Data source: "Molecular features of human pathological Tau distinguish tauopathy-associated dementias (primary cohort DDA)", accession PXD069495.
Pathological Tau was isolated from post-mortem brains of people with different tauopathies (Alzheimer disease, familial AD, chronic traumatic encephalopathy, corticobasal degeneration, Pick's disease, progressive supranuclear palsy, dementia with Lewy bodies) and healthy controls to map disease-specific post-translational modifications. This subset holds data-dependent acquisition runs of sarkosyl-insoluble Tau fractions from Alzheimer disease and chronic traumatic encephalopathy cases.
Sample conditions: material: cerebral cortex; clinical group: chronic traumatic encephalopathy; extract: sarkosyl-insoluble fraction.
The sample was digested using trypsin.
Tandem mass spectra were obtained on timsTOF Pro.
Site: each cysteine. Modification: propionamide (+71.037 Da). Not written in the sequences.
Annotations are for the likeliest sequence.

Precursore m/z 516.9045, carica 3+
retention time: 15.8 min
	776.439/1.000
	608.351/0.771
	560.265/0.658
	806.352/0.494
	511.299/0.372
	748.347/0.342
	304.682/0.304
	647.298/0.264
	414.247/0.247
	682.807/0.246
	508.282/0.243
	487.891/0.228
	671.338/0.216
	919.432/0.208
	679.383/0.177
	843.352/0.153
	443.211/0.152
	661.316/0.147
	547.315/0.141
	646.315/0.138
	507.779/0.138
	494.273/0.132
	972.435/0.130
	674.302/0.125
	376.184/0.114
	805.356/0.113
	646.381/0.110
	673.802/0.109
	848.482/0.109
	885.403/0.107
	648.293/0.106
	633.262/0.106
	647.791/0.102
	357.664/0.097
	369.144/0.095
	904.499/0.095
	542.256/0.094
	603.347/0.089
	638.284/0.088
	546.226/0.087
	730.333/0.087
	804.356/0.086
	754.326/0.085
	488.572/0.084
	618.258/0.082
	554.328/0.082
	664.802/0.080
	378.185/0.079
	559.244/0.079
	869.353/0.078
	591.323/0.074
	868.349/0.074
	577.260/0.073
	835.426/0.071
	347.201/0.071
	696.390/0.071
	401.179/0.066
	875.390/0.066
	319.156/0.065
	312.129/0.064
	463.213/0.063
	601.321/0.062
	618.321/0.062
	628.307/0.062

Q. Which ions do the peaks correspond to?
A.
  319.156 y(3) +N(deam)GK
  376.184 y(4) +G
  463.213 y(5) +S
  560.265 y(6) +P
  661.316 y(7) +T
  748.347 y(8) +S
  885.403 y(9) +H
  443.211 y(9)²⁺
  972.435 y(10) +S
  682.807 y(14)²⁺
  487.891 y(15)³⁺ +P
  577.260 b(6)
  401.179 b(8)²⁺ +SH
  542.256 y(6)-H2O
  730.333 y(8)-H2O
  638.284 y(13)-H2O²⁺
  673.802 y(14)-H2O²⁺
  559.244 b(6)-H2O
  312.129 int. SHS
  674.302 y(14)-H2O²⁺ isotope

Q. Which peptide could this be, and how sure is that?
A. SPASSFSHSTPSGN(deam)GK (prob. 0.95)